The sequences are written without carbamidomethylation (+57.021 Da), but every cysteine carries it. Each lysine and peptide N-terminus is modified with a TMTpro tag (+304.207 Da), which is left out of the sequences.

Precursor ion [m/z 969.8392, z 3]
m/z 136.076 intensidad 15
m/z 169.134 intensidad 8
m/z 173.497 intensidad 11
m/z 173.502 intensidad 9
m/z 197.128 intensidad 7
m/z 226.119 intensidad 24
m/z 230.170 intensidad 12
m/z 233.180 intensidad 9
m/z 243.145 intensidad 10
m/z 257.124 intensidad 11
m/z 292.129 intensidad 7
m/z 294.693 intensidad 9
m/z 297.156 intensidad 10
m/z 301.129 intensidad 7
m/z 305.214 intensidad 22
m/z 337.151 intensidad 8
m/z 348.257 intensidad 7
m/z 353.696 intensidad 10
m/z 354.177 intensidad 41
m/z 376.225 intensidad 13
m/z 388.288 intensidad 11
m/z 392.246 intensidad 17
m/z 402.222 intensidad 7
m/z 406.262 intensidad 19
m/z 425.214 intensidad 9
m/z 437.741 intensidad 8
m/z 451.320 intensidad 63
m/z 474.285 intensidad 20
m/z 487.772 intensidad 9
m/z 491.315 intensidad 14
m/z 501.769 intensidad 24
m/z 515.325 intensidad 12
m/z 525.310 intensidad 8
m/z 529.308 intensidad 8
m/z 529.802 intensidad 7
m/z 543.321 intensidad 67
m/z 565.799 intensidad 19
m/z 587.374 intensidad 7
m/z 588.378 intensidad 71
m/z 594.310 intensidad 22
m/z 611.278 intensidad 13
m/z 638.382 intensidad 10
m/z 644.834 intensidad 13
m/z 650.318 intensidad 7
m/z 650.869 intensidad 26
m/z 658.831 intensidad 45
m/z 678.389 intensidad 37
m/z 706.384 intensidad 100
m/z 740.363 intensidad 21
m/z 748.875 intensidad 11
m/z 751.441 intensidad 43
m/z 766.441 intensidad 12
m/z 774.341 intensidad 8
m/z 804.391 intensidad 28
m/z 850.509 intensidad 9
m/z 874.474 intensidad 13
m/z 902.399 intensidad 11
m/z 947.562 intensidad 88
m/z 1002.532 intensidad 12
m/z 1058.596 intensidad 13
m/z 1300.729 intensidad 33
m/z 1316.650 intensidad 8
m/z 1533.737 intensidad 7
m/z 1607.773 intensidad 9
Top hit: THYPAQQGEYQPQQPVYHK [0.99]
Modified residues: only the fixed ones; Precursor error: -0.1 ppm; Share of listed intensity explained: 84%; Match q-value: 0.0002; Source protein: BAG family molecular chaperone regulator 3 (Bag3, A6IA08); Residues: 234-252; Organism: Rattus norvegicus
Peak annotations: 136.08 [Imm-Y] | 169.13 [internal PV-CO] | 197.13 [internal PV] | 226.12 [internal QP] | 257.12 [internal QQ] | 292.13 [internal YQ] | 294.69 [y2^2+] | 297.16 [internal PAQ] | 301.13 [internal HY] | 305.21 [cleaved tag] | 353.70 [b3^2+] | 354.18 [internal QPQ] | 376.23 [y3^2+] | 402.22 [b4^2+] | 406.26 [b1] | 425.21 [internal PAQQ] | 437.74 [b5^2+] | 451.32 [y1] | 474.29 [y5^2+] | 501.77 [b6^2+] | 515.33 [a2] | 525.31 [b2-H2O] | 529.80 [y6-NH3^2+] | 543.32 [b2] | 565.80 [b7^2+] | 588.38 [y2] | 594.31 [b8^2+] | 611.28 [internal PAQQGE] | 650.32 [b9-NH3^2+] | 650.87 [y8^2+] | 658.83 [b9^2+] | 678.39 [a3] | 706.38 [b3] | 740.36 [b10^2+] | 751.44 [y3] | 804.39 [b11^2+] | 850.51 [y4] | 874.47 [b5] | 947.56 [y5] | 1002.53 [b6] | 1058.60 [y6-NH3] | 1300.73 [y8] | 1316.65 [b9] | 1607.77 [b11]

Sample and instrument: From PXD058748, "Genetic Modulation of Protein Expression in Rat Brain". The sample comes from Rattus norvegicus. Conditions of this sample: material: whole brain. The digest was prepared with trypsin. Fragment spectra were generated by HCD and measured on Orbitrap Fusion.